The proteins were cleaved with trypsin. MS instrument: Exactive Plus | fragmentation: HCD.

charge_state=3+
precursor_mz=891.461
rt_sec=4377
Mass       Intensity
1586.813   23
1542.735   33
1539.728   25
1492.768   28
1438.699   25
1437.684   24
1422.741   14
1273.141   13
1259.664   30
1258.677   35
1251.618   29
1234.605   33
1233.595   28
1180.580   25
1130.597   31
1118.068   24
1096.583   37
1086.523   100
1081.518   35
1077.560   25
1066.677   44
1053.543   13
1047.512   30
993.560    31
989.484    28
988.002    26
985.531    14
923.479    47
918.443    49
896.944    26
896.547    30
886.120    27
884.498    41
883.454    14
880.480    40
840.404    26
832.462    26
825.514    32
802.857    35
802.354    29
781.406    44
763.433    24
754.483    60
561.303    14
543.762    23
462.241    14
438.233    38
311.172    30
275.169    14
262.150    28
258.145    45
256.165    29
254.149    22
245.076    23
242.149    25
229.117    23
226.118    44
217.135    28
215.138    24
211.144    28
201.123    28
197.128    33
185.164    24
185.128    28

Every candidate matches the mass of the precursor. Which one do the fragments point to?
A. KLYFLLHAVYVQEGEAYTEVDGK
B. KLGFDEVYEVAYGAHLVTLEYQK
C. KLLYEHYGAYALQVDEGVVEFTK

Choose B, KLGFDEVYEVAYGAHLVTLEYQK. Count the b and y ions that match: 0 for A, 16 for B and 1 for C.

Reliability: firm, 99%
Identified fragments: y2-NH3 (258.15), y2 (275.17), y3 (438.23), b5 (561.30), y6 (781.41), b15(2+) (840.40), y7 (880.48), b16(2+) (896.94), b18-H2O(2+) (988.00), y8 (993.56), y18-H2O(2+) (1047.51), b19(2+) (1053.54), b9 (1081.52), b20(2+) (1118.07), b10 (1180.58), b11-H2O (1233.60), b11-NH3 (1234.61), b11 (1251.62), y11 (1258.68), y13 (1492.77), b14 (1542.74)